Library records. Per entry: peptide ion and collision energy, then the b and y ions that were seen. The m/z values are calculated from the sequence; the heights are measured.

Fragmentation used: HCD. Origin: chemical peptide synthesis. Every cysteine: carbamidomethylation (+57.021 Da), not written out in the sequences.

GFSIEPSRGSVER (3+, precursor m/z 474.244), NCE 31
175.1190 Th / 7 <y1>
205.0972 Th / 9 <b2>
292.1292 Th / 3 <b3>
444.2383 Th / 38 <y8++>
508.7596 Th / 29 <y9++>
547.2834 Th / 2 <y5>
565.3016 Th / 21 <y10++>
608.8177 Th / 100 <y11++>

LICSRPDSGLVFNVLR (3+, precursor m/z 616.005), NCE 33
175.1190 Th / 5 <y1>
227.1754 Th / 7 <b2>
288.2030 Th / 2 <y2>
324.6950 Th / 1 <y5++>
387.2714 Th / 3 <y3>
493.7398 Th / 2 <b9++>
501.3144 Th / 9 <y4>
648.3828 Th / 23 <y5>
686.8884 Th / 1 <y12++>
730.4044 Th / 11 <y13++>
747.4512 Th / 10 <y6>
810.4197 Th / 100 <y14++>
866.9618 Th / 16 <y15++>
986.4724 Th / 8 <b9>
1004.5887 Th / 5 <y9>
1099.5564 Th / 7 <b10>
1198.6249 Th / 2 <b11>
1216.6685 Th / 4 <y11>

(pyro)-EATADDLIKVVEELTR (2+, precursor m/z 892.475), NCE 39
175.1190 Th / 34 <y1>
183.0764 Th / 6 <b2>
276.1666 Th / 11 <y2>
284.1241 Th / 67 <b3>
355.1612 Th / 56 <b4>
389.2507 Th / 25 <y3>
470.1881 Th / 41 <b5>
487.2875 Th / 8 <y8++>
518.2933 Th / 32 <y4>
543.8295 Th / 2 <y9++>
585.2151 Th / 64 <b6>
647.3359 Th / 27 <y5>
657.8850 Th / 3 <y11++>
698.2991 Th / 10 <b7>
746.4043 Th / 63 <y6>
801.4409 Th / 2 <y14++>
845.4727 Th / 78 <y7>
973.5677 Th / 100 <y8>
1038.5466 Th / 3 <b10>
1086.6517 Th / 46 <y9>
1199.7358 Th / 13 <y10>
1314.7627 Th / 10 <y11>
1429.7897 Th / 10 <y12>
1500.8268 Th / 2 <y13>